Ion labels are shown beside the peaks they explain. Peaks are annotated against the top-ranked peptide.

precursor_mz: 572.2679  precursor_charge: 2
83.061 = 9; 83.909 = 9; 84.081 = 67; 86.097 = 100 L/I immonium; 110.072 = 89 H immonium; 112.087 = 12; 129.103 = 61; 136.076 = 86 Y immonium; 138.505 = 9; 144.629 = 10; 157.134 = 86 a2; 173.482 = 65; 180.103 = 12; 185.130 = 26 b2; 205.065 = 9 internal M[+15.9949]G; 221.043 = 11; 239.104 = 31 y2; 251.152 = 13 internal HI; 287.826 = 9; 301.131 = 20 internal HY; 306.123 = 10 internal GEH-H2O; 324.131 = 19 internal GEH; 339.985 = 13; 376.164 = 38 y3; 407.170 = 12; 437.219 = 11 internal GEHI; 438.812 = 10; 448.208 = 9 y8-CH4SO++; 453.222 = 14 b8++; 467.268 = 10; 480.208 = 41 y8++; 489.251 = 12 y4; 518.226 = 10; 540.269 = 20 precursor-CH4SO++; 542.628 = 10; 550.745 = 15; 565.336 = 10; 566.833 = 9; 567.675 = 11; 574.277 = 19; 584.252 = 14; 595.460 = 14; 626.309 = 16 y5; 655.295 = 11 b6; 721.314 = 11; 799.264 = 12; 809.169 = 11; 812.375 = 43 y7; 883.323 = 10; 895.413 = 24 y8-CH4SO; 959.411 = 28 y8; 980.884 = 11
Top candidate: ALM[+15.9949]GEHIHYG
Estimated confidence: 0.99
Other candidates: none
PTMs: oxidation on M3 | Molecular formula: C50H74N14O15S | Calculated monoisotopic mass: 1142.5179 Da | Backbone bonds with an ion: 6 of 9 | Measured neutral mass: 1142.521 Da

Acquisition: The sample material stems from Homo sapiens. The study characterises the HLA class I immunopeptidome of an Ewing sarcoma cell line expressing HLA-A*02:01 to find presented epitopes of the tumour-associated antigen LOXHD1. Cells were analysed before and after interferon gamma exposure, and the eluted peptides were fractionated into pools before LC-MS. Conditions of this sample: run type: fraction series; strain: SK-N-MC expressing HLA-A*02:01; material: cells; health: Ewing sarcoma; treatment: interferon gamma; dose: 100 IU/mL; time: 24 h; extract: HLA class I peptides (bb7.2 immunoprecipitation); fraction: 7. Keep in mind that nobody digested this sample with a protease before measuring it. Mass spectrometer: Orbitrap Fusion. Fragmentation method: HCD.